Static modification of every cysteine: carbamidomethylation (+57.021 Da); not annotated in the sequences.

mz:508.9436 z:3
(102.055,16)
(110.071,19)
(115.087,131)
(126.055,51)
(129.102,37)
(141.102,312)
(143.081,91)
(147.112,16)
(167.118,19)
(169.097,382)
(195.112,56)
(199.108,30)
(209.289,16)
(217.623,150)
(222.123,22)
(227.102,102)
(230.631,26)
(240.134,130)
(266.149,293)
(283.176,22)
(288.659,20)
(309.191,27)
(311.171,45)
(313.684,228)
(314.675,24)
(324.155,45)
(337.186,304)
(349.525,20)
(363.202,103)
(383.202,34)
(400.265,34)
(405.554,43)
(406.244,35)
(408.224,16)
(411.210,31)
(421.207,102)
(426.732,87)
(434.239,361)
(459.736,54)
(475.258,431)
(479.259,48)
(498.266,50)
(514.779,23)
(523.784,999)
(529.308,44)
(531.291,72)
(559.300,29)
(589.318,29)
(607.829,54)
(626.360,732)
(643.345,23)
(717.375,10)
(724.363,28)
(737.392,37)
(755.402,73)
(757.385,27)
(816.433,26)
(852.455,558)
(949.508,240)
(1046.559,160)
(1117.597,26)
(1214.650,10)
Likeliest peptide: AAPAPAPPPEPERPK 99%
Molecular formula: C69H109N19O20 | Theoretical neutral mass: 1523.8096 Da | Mass error: -0.4 ppm | Matched intensity: 91% | Bonds covered: 12 of 14 | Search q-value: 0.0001 | Protein's organism: Homo sapiens | Measured neutral mass: 1523.809 Da | Order taken from the database: R13-P14
Matched peaks:
147.112 → y1
400.265 → y3
529.308 → y4
626.360 → y5
313.684 → y5²⁺
755.402 → y6
852.455 → y7
426.732 → y7²⁺
949.508 → y8
475.258 → y8²⁺
1046.559 → y9
523.784 → y9²⁺
1117.597 → y10
559.300 → y10²⁺
1214.650 → y11
607.829 → y11²⁺
643.345 → y12²⁺
143.081 → b2
240.134 → b3
311.171 → b4
408.224 → b5
479.259 → b6
129.102 → y1-H2O
737.392 → y6-H2O
514.779 → y9-H2O²⁺
222.123 → b3-H2O
115.087 → a2
283.176 → a4
141.102 → int(AP-CO)
167.118 → int(PP-CO)
169.097 → int(AP)
195.112 → int(PP)
199.108 → int(PE-CO)
227.102 → int(PE)
266.149 → int(PAP)
324.155 → int(PPE)
337.186 → int(APAP)
363.202 → int(PAPP)
383.202 → int(PER)
421.207 → int(PPPE)
434.239 → int(PAPAP)
531.291 → int(PAPAPP)
102.055 → Imm-E

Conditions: Sample organism: Homo sapiens. The sample: material: right atrium biopsy; clinical group: mitral valve regurgitation; fraction: 4. Proteins were cut into peptides with trypsin. Spectra from Q Exactive, fragmentation method HCD.